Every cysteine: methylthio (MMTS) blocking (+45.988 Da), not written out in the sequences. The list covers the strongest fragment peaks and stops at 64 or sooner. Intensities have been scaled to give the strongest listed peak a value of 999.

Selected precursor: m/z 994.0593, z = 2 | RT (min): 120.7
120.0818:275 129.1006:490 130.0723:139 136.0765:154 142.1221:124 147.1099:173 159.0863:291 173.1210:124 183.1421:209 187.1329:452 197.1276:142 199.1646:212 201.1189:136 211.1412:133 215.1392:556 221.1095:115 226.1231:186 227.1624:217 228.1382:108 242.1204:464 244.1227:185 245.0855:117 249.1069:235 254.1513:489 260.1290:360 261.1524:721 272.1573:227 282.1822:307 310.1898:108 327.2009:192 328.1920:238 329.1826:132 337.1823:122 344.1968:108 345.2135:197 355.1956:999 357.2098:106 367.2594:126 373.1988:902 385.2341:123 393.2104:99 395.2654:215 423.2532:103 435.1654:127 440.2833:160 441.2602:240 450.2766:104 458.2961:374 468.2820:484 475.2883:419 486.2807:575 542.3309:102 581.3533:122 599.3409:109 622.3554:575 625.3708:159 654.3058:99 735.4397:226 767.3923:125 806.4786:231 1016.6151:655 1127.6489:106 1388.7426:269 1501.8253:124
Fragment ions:
120.0818 → imm. F
129.1006 → y1-H2O
197.1276 → b2-H2O
215.1392 → b2
254.1513 → b3-H2O
261.1524 → y2
272.1573 → b3
282.1822 → internal PIA
329.1826 → internal TIN
355.1956 → b4-H2O
357.2098 → y3-NH3
395.2654 → internal PIAI
468.2820 → b5-H2O
475.2883 → y4
542.3309 → internal PIAIF
622.3554 → y5
735.4397 → y6
806.4786 → y7
1016.6151 → y9
1127.6489 → y10-NH3
1388.7426 → y12
1501.8253 → y13
Leading candidate: ITGTLIDEQPIAIFTINK
Probability: 99%
PTMs: none
Formula: C91H151N21O28
Error: +0.2 ppm
Share of listed intensity explained: 48%
Backbone bonds with an ion: 10 of 17
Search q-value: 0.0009
Protein match: FAS1 domain-containing protein (KY290_004602, A0ABQ7WC80)
Species: Solanum tuberosum
Order taken from the database: I1-T2, T4-L5, D7-Q9, P10-I11, T15-I16, N17-K18

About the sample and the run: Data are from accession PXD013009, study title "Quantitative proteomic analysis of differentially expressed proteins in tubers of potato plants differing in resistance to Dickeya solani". The sample was taken from Solanum tuberosum. Experimental condition: material: tuber tissue. The protease used was trypsin. Analysis was carried out on Q Exactive.